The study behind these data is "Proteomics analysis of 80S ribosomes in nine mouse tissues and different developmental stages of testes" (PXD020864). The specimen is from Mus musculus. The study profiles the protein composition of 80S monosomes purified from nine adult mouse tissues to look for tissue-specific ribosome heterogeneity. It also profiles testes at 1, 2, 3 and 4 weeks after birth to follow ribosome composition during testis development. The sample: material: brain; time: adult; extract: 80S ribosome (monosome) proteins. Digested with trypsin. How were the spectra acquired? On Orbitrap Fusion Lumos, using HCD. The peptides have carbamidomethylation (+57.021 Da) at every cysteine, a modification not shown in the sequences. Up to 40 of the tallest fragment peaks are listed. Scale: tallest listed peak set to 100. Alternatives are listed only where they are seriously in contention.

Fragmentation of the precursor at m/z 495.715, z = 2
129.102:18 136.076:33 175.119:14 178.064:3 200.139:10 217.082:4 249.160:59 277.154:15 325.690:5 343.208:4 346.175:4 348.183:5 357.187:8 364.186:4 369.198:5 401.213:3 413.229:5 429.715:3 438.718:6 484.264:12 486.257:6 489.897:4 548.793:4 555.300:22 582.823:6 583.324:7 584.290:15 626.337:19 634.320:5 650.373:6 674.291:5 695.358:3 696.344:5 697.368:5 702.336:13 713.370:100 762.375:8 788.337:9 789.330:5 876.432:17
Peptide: CQGGMNPAR
Match confidence: probable, 90%
Runners-up: none close
Modifications: only the fixed ones; Formula: C37H63N15O13S2; Bond coverage: 3 of 8; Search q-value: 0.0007; Neutral mass: 989.415 Da
Peak labels: 175.119 is y(1); 343.208 is y(3); 702.336 is y(7)
Probable co-eluting peptide: EREMQNLSQHGR [z=3] - 369.198 is y(3); 584.290 is y(5); 674.291 is b(5); 788.337 is b(6)